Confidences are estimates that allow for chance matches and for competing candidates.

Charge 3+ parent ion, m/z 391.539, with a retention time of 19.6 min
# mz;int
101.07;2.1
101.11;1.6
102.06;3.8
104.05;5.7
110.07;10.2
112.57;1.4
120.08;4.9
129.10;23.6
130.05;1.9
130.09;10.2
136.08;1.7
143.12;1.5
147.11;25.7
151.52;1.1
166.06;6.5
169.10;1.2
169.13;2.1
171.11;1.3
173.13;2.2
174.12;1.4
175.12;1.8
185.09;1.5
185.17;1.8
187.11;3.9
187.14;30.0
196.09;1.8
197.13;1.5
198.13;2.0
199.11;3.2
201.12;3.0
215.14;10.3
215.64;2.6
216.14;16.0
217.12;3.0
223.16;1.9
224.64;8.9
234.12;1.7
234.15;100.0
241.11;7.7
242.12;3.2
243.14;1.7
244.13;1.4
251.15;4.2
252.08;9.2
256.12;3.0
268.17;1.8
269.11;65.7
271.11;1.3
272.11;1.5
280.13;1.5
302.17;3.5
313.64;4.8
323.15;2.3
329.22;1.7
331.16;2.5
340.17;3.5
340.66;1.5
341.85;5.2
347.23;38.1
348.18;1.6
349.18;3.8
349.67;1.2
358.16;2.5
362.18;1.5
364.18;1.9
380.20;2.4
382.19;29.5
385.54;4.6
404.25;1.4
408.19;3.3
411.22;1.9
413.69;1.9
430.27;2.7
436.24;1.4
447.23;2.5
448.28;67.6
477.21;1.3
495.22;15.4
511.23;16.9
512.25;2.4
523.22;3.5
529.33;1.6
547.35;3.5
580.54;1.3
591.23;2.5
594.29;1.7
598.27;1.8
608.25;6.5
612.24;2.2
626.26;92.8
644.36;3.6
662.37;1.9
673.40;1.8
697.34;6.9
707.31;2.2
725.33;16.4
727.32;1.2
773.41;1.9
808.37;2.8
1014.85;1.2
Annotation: {"y2": 234.15, "b5": 626.26, "y4": 448.28, "b2": 269.11, "y3": 347.23, "int TI-28": 187.14, "b3": 382.19, "y1": 147.11, "y1-18": 129.10, "b4": 511.23, "b6": 725.33, "y2-18": 216.14, "int HLED": 495.22, "int TI": 215.14, "y1-17": 130.09, "immonium H": 110.07, "y4^2": 224.64, "a2": 241.11, "a6": 697.34, "b5-18": 608.25, "immonium M": 104.05, "b5^2": 313.64, "precursor-18^3": 385.54, "int HL": 251.15, "immonium E": 102.06, "y6-18": 644.36, "y5": 547.35, "y8^3": 302.17, "int VT": 201.12, "b4^2": 256.12, "y2-17": 217.12, "b7-18": 808.37, "y4-18": 430.27, "y4-18^2": 215.64, "int LED": 358.16, "int HLE": 380.20, "int VT-28": 173.13, "b7^2": 413.69, "y6": 662.37, "y7-18": 773.41, "int HL-28": 223.16, "b3-18": 364.18, "a5": 598.27, "y3-18": 329.22, "int LE": 243.14, "immonium K": 101.11, "int TI-18": 197.13, "int HLE-18": 362.18, "y3^2": 174.12}
Rank 1: MHLEDVTISK [0.99]
PTMs: none
Calculated mass: 1171.5907 Da
Share of listed intensity explained: 85%
Bond coverage: 8 of 9
From protein: Thiamine thiazole synthase (thi4, A0A1M6K7G9)
Observed mass: 1171.595 Da

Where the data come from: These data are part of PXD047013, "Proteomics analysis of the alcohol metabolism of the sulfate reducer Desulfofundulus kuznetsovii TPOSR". Species sampled: Desulfofundulus sp. TPOSR. Digestion protease: trypsin. Note that the data were acquired on Orbitrap Exploris 480 with HCD fragmentation.